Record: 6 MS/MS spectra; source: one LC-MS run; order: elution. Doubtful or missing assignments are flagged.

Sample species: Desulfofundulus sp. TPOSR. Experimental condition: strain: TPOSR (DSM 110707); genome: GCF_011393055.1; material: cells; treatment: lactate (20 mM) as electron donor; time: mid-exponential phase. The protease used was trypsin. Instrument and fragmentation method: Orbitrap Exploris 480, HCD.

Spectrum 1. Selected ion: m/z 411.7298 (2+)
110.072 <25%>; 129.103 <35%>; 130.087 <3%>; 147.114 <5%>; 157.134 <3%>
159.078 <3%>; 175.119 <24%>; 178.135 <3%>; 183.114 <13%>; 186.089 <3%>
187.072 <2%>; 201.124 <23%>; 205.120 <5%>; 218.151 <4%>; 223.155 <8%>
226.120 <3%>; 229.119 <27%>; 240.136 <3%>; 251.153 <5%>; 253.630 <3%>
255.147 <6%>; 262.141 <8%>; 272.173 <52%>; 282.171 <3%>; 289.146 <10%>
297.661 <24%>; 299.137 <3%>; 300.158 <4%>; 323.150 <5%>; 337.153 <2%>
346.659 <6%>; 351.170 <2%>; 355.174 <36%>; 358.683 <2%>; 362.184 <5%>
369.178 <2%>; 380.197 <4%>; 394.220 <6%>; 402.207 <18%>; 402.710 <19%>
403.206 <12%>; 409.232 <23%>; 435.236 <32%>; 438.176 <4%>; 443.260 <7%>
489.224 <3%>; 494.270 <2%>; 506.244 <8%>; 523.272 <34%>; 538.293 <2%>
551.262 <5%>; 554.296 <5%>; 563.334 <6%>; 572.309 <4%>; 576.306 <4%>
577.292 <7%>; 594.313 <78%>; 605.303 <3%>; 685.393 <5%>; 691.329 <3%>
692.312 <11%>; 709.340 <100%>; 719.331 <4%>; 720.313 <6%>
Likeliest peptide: HIEPQAK 70%; another sequence or form 30%
Ions assigned:
110.072 <25%> imm. H; 129.103 <35%> y1-H2O; 130.087 <3%> y1-NH3; 147.114 <5%> y1; 157.134 <3%> ?
159.078 <3%> ?; 175.119 <24%> ?; 178.135 <3%> ?; 183.114 <13%> ?; 186.089 <3%> ?
187.072 <2%> ?; 201.124 <23%> y2-NH3; 205.120 <5%> ?; 218.151 <4%> y2; 223.155 <8%> a2
226.120 <3%> ?; 229.119 <27%> ?; 240.136 <3%> ?; 251.153 <5%> b2; 253.630 <3%> ?
255.147 <6%> ?; 262.141 <8%> ?; 272.173 <52%> ?; 282.171 <3%> ?; 289.146 <10%> ?
297.661 <24%> ?; 299.137 <3%> ?; 300.158 <4%> ?; 323.150 <5%> ?; 337.153 <2%> ?
346.659 <6%> ?; 351.170 <2%> ?; 355.174 <36%> ?; 358.683 <2%> ?; 362.184 <5%> b3-H2O
369.178 <2%> ?; 380.197 <4%> b3; 394.220 <6%> ?; 402.207 <18%> ?; 402.710 <19%> ?
403.206 <12%> ?; 409.232 <23%> ?; 435.236 <32%> ?; 438.176 <4%> ?; 443.260 <7%> y4
489.224 <3%> ?; 494.270 <2%> ?; 506.244 <8%> ?; 523.272 <34%> ?; 538.293 <2%> ?
551.262 <5%> ?; 554.296 <5%> y5-H2O; 563.334 <6%> ?; 572.309 <4%> y5; 576.306 <4%> ?
577.292 <7%> ?; 594.313 <78%> ?; 605.303 <3%> b5; 685.393 <5%> y6; 691.329 <3%> ?
692.312 <11%> ?; 709.340 <100%> ?; 719.331 <4%> ?; 720.313 <6%> ?

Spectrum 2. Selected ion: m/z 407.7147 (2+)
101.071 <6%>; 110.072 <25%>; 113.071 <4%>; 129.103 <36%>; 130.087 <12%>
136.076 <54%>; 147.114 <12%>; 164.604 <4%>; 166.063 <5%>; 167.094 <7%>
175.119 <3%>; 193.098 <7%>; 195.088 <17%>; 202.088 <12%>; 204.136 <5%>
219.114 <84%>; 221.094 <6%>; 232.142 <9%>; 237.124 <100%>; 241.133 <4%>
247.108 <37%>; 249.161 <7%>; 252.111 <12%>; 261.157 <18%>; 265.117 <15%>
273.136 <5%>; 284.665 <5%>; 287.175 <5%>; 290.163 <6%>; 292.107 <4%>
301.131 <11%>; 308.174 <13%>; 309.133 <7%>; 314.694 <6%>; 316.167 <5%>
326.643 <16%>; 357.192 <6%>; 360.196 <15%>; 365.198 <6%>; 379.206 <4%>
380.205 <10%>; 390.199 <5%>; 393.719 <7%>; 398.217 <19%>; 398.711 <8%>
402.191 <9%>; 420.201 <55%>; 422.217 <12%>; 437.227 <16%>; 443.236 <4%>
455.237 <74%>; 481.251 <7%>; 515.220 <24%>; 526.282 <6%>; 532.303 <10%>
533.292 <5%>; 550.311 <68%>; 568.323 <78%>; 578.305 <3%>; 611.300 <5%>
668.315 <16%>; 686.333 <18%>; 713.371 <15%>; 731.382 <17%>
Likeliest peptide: T(-h2o)YIGHGGK 70%; another sequence or form 30%
Ions assigned:
101.071 <6%> ?; 110.072 <25%> imm. H; 113.071 <4%> ?; 129.103 <36%> y1-H2O; 130.087 <12%> y1-NH3
136.076 <54%> imm. Y; 147.114 <12%> y1; 164.604 <4%> ?; 166.063 <5%> ?; 167.094 <7%> int GH-CO
175.119 <3%> ?; 193.098 <7%> ?; 195.088 <17%> int GH; 202.088 <12%> ?; 204.136 <5%> y2
219.114 <84%> a2; 221.094 <6%> ?; 232.142 <9%> ?; 237.124 <100%> ?; 241.133 <4%> ?
247.108 <37%> b2; 249.161 <7%> ?; 252.111 <12%> int GHG; 261.157 <18%> y3; 265.117 <15%> ?
273.136 <5%> ?; 284.665 <5%> y6++; 287.175 <5%> ?; 290.163 <6%> ?; 292.107 <4%> ?
301.131 <11%> ?; 308.174 <13%> int IGH; 309.133 <7%> int GHGG; 314.694 <6%> ?; 316.167 <5%> ?
326.643 <16%> ?; 357.192 <6%> ?; 360.196 <15%> b3; 365.198 <6%> ?; 379.206 <4%> ?
380.205 <10%> y4-H2O; 390.199 <5%> ?; 393.719 <7%> ?; 398.217 <19%> y4; 398.711 <8%> p-H2O++
402.191 <9%> ?; 420.201 <55%> ?; 422.217 <12%> ?; 437.227 <16%> ?; 443.236 <4%> ?
455.237 <74%> y5; 481.251 <7%> ?; 515.220 <24%> ?; 526.282 <6%> ?; 532.303 <10%> ?
533.292 <5%> ?; 550.311 <68%> ?; 568.323 <78%> y6; 578.305 <3%> ?; 611.300 <5%> b6
668.315 <16%> b7; 686.333 <18%> ?; 713.371 <15%> ?; 731.382 <17%> y7

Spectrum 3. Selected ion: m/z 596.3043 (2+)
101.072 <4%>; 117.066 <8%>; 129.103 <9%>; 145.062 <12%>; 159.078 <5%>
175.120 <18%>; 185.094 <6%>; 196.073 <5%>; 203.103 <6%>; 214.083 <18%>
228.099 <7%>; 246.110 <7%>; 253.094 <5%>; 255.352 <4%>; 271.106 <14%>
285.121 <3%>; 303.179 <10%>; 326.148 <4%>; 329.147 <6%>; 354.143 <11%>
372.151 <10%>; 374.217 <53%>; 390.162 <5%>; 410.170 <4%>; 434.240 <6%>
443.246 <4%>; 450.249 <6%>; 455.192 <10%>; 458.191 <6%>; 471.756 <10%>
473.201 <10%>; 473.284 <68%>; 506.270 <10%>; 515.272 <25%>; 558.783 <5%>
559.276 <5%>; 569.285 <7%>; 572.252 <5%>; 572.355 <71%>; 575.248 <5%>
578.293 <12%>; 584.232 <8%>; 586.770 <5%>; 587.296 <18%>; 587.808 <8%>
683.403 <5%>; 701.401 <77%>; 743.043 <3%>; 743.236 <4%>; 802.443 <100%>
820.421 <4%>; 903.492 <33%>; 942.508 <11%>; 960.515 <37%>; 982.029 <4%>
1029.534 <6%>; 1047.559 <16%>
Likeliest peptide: GSSGTTEVVAQR 99%
Order not shown by the fragments: G1-S2
Ions assigned:
101.072 <4%> imm. Q; 117.066 <8%> a2; 129.103 <9%> ?; 145.062 <12%> b2; 159.078 <5%> int GT
175.120 <18%> y1; 185.094 <6%> int TT-H2O; 196.073 <5%> ?; 203.103 <6%> int TT; 214.083 <18%> b3-H2O
228.099 <7%> int SGT-H2O; 246.110 <7%> int SGT; 253.094 <5%> ?; 255.352 <4%> ?; 271.106 <14%> b4-H2O
285.121 <3%> ?; 303.179 <10%> y2; 326.148 <4%> ?; 329.147 <6%> ?; 354.143 <11%> ?
372.151 <10%> b5-H2O; 374.217 <53%> y3; 390.162 <5%> b5; 410.170 <4%> ?; 434.240 <6%> ?
443.246 <4%> y8-H2O++; 450.249 <6%> ?; 455.192 <10%> ?; 458.191 <6%> ?; 471.756 <10%> y9-H2O++
473.201 <10%> b6-H2O; 473.284 <68%> y4; 506.270 <10%> ?; 515.272 <25%> y10-H2O++; 558.783 <5%> y11-H2O++
559.276 <5%> y11-NH3++; 569.285 <7%> ?; 572.252 <5%> ?; 572.355 <71%> y5; 575.248 <5%> ?
578.293 <12%> ?; 584.232 <8%> ?; 586.770 <5%> ?; 587.296 <18%> p-H2O++; 587.808 <8%> ?
683.403 <5%> ?; 701.401 <77%> y6; 743.043 <3%> ?; 743.236 <4%> ?; 802.443 <100%> y7
820.421 <4%> ?; 903.492 <33%> y8; 942.508 <11%> y9-H2O; 960.515 <37%> y9; 982.029 <4%> ?
1029.534 <6%> y10-H2O; 1047.559 <16%> y10

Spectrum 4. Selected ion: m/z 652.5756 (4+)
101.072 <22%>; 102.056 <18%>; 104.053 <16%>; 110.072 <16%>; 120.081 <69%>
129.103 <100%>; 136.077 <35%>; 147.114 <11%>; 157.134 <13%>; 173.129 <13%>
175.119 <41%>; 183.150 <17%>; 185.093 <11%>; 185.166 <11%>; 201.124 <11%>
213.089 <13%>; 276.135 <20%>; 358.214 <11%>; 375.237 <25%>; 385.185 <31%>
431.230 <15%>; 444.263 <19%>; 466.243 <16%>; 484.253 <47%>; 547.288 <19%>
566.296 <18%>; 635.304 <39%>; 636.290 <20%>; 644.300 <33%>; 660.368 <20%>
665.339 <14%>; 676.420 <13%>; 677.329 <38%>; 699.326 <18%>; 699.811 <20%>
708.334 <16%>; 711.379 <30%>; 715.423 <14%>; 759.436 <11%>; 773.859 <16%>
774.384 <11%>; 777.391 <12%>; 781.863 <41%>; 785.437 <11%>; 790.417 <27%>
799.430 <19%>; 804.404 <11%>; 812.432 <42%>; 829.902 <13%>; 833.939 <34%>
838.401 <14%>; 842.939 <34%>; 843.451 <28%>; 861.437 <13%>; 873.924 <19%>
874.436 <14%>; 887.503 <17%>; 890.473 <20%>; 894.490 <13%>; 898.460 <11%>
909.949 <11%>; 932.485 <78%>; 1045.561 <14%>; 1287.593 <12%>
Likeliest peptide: none found

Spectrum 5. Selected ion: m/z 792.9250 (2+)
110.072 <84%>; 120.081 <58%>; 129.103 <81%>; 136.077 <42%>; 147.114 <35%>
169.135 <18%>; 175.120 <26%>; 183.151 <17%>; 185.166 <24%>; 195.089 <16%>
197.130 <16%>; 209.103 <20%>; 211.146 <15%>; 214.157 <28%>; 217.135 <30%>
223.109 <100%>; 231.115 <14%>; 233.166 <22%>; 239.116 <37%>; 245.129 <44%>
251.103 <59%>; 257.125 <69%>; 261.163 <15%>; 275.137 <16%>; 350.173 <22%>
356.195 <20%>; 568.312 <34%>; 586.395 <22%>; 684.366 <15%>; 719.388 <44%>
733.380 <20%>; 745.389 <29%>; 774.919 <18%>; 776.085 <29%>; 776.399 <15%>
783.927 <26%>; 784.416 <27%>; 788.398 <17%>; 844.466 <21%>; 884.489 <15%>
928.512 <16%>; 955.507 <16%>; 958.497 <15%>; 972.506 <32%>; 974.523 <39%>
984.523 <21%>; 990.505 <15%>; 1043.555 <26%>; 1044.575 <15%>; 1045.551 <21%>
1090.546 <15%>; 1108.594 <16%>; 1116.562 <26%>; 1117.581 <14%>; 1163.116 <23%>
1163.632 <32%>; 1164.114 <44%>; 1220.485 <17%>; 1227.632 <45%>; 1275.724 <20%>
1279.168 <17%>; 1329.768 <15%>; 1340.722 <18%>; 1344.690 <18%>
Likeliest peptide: FPIGGTGASITNIVHT 99%
Order not shown by the fragments: G4-G7, T11-N12
Ions assigned:
110.072 <84%> imm. H; 120.081 <58%> imm. F; 129.103 <81%> ?; 136.077 <42%> ?; 147.114 <35%> ?
169.135 <18%> ?; 175.120 <26%> ?; 183.151 <17%> ?; 185.166 <24%> ?; 195.089 <16%> ?
197.130 <16%> ?; 209.103 <20%> ?; 211.146 <15%> ?; 214.157 <28%> ?; 217.135 <30%> a2
223.109 <100%> ?; 231.115 <14%> ?; 233.166 <22%> ?; 239.116 <37%> y2-H2O; 245.129 <44%> b2
251.103 <59%> ?; 257.125 <69%> y2; 261.163 <15%> ?; 275.137 <16%> ?; 350.173 <22%> ?
356.195 <20%> y3; 568.312 <34%> ?; 586.395 <22%> ?; 684.366 <15%> y6; 719.388 <44%> y15++
733.380 <20%> b15++; 745.389 <29%> ?; 774.919 <18%> ?; 776.085 <29%> ?; 776.399 <15%> ?
783.927 <26%> p-H2O++; 784.416 <27%> p-NH3++; 788.398 <17%> b9; 844.466 <21%> ?; 884.489 <15%> y8
928.512 <16%> ?; 955.507 <16%> y9; 958.497 <15%> ?; 972.506 <32%> ?; 974.523 <39%> ?
984.523 <21%> b11-H2O; 990.505 <15%> ?; 1043.555 <26%> ?; 1044.575 <15%> ?; 1045.551 <21%> ?
1090.546 <15%> ?; 1108.594 <16%> ?; 1116.562 <26%> b12; 1117.581 <14%> ?; 1163.116 <23%> ?
1163.632 <32%> ?; 1164.114 <44%> ?; 1220.485 <17%> ?; 1227.632 <45%> y13; 1275.724 <20%> ?
1279.168 <17%> ?; 1329.768 <15%> ?; 1340.722 <18%> y14; 1344.690 <18%> ?

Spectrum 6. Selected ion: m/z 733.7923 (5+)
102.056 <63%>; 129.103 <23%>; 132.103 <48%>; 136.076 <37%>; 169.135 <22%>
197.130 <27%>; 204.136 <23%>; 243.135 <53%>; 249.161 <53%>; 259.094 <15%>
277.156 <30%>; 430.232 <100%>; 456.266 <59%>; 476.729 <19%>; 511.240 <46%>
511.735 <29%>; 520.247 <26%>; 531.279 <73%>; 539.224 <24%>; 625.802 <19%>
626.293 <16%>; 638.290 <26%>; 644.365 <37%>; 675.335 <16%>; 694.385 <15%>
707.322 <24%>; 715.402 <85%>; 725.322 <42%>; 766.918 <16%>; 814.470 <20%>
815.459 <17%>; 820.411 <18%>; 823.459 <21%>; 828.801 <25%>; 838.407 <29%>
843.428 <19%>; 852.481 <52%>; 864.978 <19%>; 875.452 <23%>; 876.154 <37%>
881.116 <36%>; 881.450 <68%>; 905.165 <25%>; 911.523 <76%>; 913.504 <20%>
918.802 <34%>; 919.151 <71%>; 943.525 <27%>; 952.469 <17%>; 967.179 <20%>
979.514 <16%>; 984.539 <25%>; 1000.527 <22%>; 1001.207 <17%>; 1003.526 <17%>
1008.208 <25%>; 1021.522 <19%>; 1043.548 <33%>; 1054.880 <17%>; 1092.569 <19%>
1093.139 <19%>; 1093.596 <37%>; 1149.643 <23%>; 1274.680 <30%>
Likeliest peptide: SGEHQVSLNSAASVIGALDKD(me)RYEVIPVAITPEGK 30%; SGEHQVSLNSAASVIGALD(me)KDRYEVIPVAITPEGK 30%; SGEHQVSLNSAASVIGALDKDRYE(me)VIPVAITPEGK 10%; SGEHQVSLNSAASVIGALDKDR(me)YEVIPVAITPEGK 10%; another sequence or form 20%
Localization is not certain.
Ions assigned, taking the likeliest candidate:
102.056 <63%> imm. E; 129.103 <23%> y1-H2O; 132.103 <48%> ?; 136.076 <37%> imm. Y; 169.135 <22%> int PV-CO
197.130 <27%> int PV; 204.136 <23%> y2; 243.135 <53%> ?; 249.161 <53%> ?; 259.094 <15%> ?
277.156 <30%> ?; 430.232 <100%> y4; 456.266 <59%> y9++; 476.729 <19%> b9++; 511.240 <46%> b10-H2O++
511.735 <29%> b10-NH3++; 520.247 <26%> b10++; 531.279 <73%> y5; 539.224 <24%> b5; 625.802 <19%> b13-H2O++
626.293 <16%> b13-NH3++; 638.290 <26%> b6; 644.365 <37%> y6; 675.335 <16%> b14-H2O++; 694.385 <15%> ?
707.322 <24%> b7-H2O; 715.402 <85%> y7; 725.322 <42%> b7; 766.918 <16%> ?; 814.470 <20%> y8
815.459 <17%> ?; 820.411 <18%> ?; 823.459 <21%> ?; 828.801 <25%> y23+++; 838.407 <29%> b8
843.428 <19%> ?; 852.481 <52%> y24+++; 864.978 <19%> ?; 875.452 <23%> ?; 876.154 <37%> y25+++
881.116 <36%> b25+++; 881.450 <68%> b25+++ 13C; 905.165 <25%> y26+++; 911.523 <76%> y9; 913.504 <20%> ?
918.802 <34%> b26+++; 919.151 <71%> ?; 943.525 <27%> ?; 952.469 <17%> ?; 967.179 <20%> ?
979.514 <16%> ?; 984.539 <25%> ?; 1000.527 <22%> ?; 1001.207 <17%> ?; 1003.526 <17%> ?
1008.208 <25%> ?; 1021.522 <19%> ?; 1043.548 <33%> ?; 1054.880 <17%> ?; 1092.569 <19%> ?
1093.139 <19%> ?; 1093.596 <37%> ?; 1149.643 <23%> y21++; 1274.680 <30%> ?